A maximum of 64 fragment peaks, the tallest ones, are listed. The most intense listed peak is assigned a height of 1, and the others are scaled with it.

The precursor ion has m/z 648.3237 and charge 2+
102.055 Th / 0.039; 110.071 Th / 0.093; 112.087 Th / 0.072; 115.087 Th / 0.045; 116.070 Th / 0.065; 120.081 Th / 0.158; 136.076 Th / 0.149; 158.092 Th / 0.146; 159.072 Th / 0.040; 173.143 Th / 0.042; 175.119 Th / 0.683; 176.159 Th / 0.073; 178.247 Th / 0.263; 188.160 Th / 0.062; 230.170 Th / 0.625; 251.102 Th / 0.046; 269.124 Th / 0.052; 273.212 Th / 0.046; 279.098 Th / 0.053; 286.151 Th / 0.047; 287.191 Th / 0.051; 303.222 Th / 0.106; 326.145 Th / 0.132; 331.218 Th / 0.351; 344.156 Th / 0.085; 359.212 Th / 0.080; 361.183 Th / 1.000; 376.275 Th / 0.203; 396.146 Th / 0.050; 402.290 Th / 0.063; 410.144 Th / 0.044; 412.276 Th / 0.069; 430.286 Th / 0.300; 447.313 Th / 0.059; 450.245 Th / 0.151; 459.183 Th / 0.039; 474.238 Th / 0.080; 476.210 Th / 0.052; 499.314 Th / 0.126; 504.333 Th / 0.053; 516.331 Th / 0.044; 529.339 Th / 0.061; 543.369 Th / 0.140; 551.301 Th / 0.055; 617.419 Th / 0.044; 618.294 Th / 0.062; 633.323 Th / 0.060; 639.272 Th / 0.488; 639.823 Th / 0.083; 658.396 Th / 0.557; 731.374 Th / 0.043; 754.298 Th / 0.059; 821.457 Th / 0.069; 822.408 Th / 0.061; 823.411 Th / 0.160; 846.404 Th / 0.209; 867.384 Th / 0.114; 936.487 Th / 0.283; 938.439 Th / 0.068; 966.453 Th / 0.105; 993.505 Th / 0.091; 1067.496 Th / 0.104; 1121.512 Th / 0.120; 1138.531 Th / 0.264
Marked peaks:
  175.119 y(1) +R
  450.245 y(3) +FQ
  822.408 y(7)
  359.212 b(1) +[+229.1629]-E
  474.238 b(2) +D
  618.294 b(4) +GS
  731.374 b(5) +L
  846.404 b(6) +D
  158.092 y(1)-NH3
  286.151 y(2)-NH3
  331.218 a(1)
  102.055 immonium E
  112.087 immonium R-NH3
  120.081 immonium F
  230.170 intact tag
Leading candidate: [+229.1629]-EDGSLDFQR (prob. 98%)
Mods: a TMT 6/10/11-plex tag on the N-terminus | Calculated mass: 1294.6356 Da | Cleavages seen: 6 of 8 | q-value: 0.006 | From protein: Angiopoietin-1 (ANGPT1, Q15389) | Protein positions: 331-339 | Precursor neutral mass: 1294.633 Da | Residues the ladder does not order: G3-S4, F7-Q8

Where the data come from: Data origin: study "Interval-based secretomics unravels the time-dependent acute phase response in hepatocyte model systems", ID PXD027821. Sample: Homo sapiens. Secretomes dried, processed by SP3, digested with trypsin/LysC, TMT-labelled, pooled, high-pH reversed-phase fractionated into 8 fractions; nanoLC C18 50 cm, DDA on Q Exactive Plus or Orbitrap Fusion Lumos. Experimental condition: material: secretome (cell culture supernatant). The proteins underwent trypsin digestion.